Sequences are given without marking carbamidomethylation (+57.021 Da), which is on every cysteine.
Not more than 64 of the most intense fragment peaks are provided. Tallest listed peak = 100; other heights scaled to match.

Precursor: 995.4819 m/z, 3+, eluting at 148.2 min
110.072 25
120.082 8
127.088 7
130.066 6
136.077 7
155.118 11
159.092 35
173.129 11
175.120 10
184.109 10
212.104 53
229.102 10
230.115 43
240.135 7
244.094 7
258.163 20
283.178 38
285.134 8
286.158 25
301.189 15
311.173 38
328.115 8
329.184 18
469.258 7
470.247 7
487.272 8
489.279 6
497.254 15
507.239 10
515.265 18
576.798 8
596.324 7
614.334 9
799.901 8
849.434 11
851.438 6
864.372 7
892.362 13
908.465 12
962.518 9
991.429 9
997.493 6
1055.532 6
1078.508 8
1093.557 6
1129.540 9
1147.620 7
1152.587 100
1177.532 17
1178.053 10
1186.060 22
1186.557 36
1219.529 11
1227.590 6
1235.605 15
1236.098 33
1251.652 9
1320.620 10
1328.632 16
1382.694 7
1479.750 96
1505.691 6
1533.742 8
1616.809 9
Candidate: AGTVWVNTYNDFHPMVPFGGFSASGIGR
Posterior probability: 99%
Modifications: none
Chemical formula: C137H194N36O38S
Theoretical neutral mass: 2983.4075 Da
Error: +5.5 ppm
Matched intensity: 72%
Bond coverage: 16 of 27
Order not fixed by the main ion series: A1-T3, N7-T8, Y9-F12, G20-A23, S24-G25, I26-G27
Peak labels: immonium H at 110.072 | immonium F at 120.082 | immonium Y at 136.077 | immonium W at 159.092 | y1 at 175.120 | b3-18 at 212.104 | PM internal at 229.102 | b3 at 230.115 | VW-28 internal at 258.163 | FH internal at 285.134 | VW internal at 286.158 | a4 at 301.189 | b4-18 at 311.173 | b4 at 329.184 | a5 at 487.272 | y5 at 489.279 | b5-18 at 497.254 | b5 at 515.265 | y12^2 at 576.798 | b6-18 at 596.324 | b6 at 614.334 | y16-18^2 at 799.901 | y9 at 851.438 | y10 at 908.465 | y11 at 1055.532 | y20^2 at 1078.508 | y12 at 1152.587 | y22-17^2 at 1177.532 | y22^2 at 1186.060 | y22^2 M+1 at 1186.557 | y13 at 1251.652 | b25^2 at 1320.620 | y24^2 at 1328.632 | y14 at 1382.694 | y15 at 1479.750 | b13 at 1505.691 | y16 at 1616.809

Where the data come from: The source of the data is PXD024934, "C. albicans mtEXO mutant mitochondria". Taxon: Candida albicans. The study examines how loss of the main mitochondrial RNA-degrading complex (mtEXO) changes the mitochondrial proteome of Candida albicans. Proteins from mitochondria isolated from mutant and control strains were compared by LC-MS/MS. Sample details: material: isolated mitochondria; extract: FASP trypsin digest. The proteins underwent trypsin digestion. MS/MS on LTQ Orbitrap Elite, fragmentation by HCD.